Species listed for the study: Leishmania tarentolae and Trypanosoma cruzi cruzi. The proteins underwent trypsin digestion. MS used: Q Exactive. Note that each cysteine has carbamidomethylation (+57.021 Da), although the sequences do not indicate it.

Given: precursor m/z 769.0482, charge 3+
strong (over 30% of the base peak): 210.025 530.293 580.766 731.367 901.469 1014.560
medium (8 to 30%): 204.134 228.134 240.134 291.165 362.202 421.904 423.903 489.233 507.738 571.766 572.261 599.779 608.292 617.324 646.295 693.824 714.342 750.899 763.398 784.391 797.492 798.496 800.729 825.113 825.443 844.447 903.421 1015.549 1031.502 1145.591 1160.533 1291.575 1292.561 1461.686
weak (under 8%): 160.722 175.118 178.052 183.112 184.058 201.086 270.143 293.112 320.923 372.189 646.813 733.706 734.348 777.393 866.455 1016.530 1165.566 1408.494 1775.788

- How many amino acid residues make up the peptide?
  A total of 21 residues.

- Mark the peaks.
  204.134 y(2), 291.165 y(3), 362.202 y(4), 530.293 y(6), 617.324 y(7), 731.367 y(8), 844.447 y(9), 901.469 y(10), 1014.560 y(11), 1145.591 y(12), 903.421 b(7), 1031.502 b(8), 1160.533 b(9), 580.766 b(9)^2, 1291.575 b(10), 646.295 b(10)^2, 1461.686 b(12), 714.342 y(8)-NH3, 240.134 b(2)-H2O, 507.738 b(8)-NH3^2, 571.766 b(9)-H2O^2, 572.261 b(9)-NH3^2, 693.824 b(11)-H2O^2, 228.134 int IN, 372.189 int GINS

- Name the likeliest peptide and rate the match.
  EKQRETMQEMLGINSPAASGK, near certain

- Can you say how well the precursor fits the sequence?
  Since the calculated m/z is 769.0473, the error works out to +1.1 ppm.